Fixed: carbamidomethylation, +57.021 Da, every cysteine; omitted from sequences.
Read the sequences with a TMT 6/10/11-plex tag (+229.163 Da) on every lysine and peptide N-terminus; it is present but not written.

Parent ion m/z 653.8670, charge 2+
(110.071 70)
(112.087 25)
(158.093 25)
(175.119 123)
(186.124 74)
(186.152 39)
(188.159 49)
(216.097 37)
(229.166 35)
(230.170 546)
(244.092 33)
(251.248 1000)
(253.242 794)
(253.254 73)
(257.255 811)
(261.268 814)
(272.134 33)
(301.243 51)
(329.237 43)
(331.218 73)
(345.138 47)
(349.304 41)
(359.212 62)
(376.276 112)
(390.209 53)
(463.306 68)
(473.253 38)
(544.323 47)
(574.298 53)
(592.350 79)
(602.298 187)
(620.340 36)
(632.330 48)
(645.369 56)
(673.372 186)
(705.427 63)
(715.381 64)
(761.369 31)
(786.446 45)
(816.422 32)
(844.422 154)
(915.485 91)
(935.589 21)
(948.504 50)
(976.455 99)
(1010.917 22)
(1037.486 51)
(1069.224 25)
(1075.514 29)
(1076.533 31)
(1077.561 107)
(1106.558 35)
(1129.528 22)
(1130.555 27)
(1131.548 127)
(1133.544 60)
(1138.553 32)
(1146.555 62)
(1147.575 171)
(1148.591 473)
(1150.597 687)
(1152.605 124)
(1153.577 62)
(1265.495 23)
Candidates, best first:
1. ENELESK (good, 90%)
PTMs: only the fixed ones; Elemental formula: C50[13C]8H97N11[15N]2O20; Calculated monoisotopic mass: 1305.7182 Da; Precursor mass error: +1.0 ppm; Neutral mass: 1305.719 Da; Residues whose order the peaks leave open: none
Identified fragments:
(110.071 70) <none>
(112.087 25) <none>
(158.093 25) <none>
(175.119 123) <none>
(186.124 74) <none>
(186.152 39) <none>
(188.159 49) <none>
(216.097 37) <none>
(229.166 35) <none>
(230.170 546) <cleaved tag>
(244.092 33) <none>
(251.248 1000) <none>
(253.242 794) <none>
(253.254 73) <none>
(257.255 811) <none>
(261.268 814) <none>
(272.134 33) <none>
(301.243 51) <none>
(329.237 43) <none>
(331.218 73) <a1>
(345.138 47) <none>
(349.304 41) <none>
(359.212 62) <b1>
(376.276 112) <y1>
(390.209 53) <none>
(463.306 68) <y2>
(473.253 38) <b2>
(544.323 47) <none>
(574.298 53) <a3>
(592.350 79) <y3>
(602.298 187) <b3>
(620.340 36) <none>
(632.330 48) <none>
(645.369 56) <none>
(673.372 186) <none>
(705.427 63) <y4>
(715.381 64) <b4>
(761.369 31) <none>
(786.446 45) <none>
(816.422 32) <a5>
(844.422 154) <b5>
(915.485 91) <none>
(935.589 21) <none>
(948.504 50) <y6>
(976.455 99) <none>
(1010.917 22) <none>
(1037.486 51) <none>
(1069.224 25) <none>
(1075.514 29) <none>
(1076.533 31) <none>
(1077.561 107) <none>
(1106.558 35) <none>
(1129.528 22) <none>
(1130.555 27) <none>
(1131.548 127) <none>
(1133.544 60) <none>
(1138.553 32) <none>
(1146.555 62) <none>
(1147.575 171) <none>
(1148.591 473) <none>
(1150.597 687) <none>
(1152.605 124) <none>
(1153.577 62) <none>
(1265.495 23) <none>

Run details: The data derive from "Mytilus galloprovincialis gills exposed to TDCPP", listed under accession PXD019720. Species sampled: Mytilus galloprovincialis. Sample conditions: run type: fraction series; material: gills; mixed conditions: control, solvent control (acetone) and TDCPP 10 µg/L at 7 and 28 days; extract: high pH reversed-phase peptide fraction; fraction: fraction 1. Proteins were cut into peptides with trypsin. Acquisition instrument: LTQ Orbitrap Elite.